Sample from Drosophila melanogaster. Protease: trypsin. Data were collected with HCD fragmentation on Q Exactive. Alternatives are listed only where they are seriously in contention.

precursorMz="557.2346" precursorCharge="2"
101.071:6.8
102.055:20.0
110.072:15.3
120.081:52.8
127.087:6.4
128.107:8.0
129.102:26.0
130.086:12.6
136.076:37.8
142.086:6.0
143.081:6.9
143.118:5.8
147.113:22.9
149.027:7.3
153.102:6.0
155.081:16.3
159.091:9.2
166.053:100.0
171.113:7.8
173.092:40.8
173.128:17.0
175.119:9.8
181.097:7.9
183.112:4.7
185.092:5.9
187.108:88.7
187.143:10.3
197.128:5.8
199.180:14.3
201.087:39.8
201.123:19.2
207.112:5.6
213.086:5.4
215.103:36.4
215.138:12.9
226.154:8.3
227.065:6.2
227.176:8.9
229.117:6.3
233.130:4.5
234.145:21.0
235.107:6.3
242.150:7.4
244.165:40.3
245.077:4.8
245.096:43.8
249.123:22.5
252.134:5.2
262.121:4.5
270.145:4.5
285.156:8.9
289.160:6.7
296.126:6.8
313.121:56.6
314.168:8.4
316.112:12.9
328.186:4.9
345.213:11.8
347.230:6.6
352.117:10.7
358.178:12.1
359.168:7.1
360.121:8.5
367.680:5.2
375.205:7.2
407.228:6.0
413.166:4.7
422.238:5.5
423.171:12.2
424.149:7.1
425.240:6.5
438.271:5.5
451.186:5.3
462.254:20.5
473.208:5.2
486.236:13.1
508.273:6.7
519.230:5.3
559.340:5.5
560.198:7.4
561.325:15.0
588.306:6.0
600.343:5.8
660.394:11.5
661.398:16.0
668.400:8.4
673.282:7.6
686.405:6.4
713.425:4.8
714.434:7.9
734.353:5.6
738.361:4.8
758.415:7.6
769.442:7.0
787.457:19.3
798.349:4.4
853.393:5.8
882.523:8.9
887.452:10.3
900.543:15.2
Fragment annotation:
m/z 166.053: y1+
m/z 313.121: y2+
m/z 120.081: imm F
m/z 173.092: a2+
m/z 201.087: b2+
m/z 249.123: y2-CH4SO+
m/z 102.055: imm E
m/z 486.236: PM[Oxidation]LQ internal
m/z 316.112: b3+
m/z 423.171: y3-H2O+
m/z 358.178: PM[Oxidation]L internal
m/z 360.121: DPM[Oxidation] internal
m/z 673.282: b6+
m/z 560.198: b5+
m/z 424.149: y3-NH3+
m/z 101.071: imm Q
m/z 734.353: y6-CH4SO+
m/z 473.208: DPM[Oxidation]L internal
m/z 413.166: b4+
m/z 798.349: y6+
Candidate: AEDPM[Oxidation]LQFM[Oxidation]
Estimated probability: 0.99
Modifications: oxidation on M5 and oxidation on M9
Elemental formula: C47H72N10O17S2
Share of listed intensity explained: 32%
Backbone bonds with an ion: 7 of 8
Protein: Pre-mRNA-splicing factor Slu7 (Slu7, Q9VAQ7)
Protein positions: 566-574
Protein's organism: Drosophila melanogaster
Observed mass: 1112.455 Da